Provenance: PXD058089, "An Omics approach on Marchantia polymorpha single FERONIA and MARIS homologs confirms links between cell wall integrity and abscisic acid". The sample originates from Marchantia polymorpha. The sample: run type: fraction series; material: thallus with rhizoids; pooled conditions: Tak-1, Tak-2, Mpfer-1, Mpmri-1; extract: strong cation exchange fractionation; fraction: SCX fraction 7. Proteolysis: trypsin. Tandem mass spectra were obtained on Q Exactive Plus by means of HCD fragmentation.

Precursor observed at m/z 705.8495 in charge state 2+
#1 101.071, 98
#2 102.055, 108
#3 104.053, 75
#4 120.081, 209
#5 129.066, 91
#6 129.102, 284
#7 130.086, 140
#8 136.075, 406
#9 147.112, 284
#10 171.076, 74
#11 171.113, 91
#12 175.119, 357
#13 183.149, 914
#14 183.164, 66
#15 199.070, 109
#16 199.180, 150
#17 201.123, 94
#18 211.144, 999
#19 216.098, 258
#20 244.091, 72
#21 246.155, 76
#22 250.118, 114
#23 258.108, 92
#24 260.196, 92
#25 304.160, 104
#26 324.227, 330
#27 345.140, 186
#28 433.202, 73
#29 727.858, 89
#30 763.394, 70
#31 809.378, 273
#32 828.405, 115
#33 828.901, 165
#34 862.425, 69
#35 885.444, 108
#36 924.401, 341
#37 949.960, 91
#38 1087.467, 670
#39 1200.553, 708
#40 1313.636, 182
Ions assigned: imm E (102.055); imm Y (136.075); y1 (175.119); a2 (183.149); b2 (211.144); y2 (304.160); b3 (324.227); y3 (433.202); y6 (809.378); y7 (924.401); y8 (1087.467); y9 (1200.553); y10 (1313.636)
Candidate: PLLYDYNVEER, firm, 99%
Modified residues: none; Matched intensity: 62%; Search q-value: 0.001; Measured neutral mass: 1409.684 Da; Cleavage: one end was not made by the enzyme; Order taken from the database: Y6-V8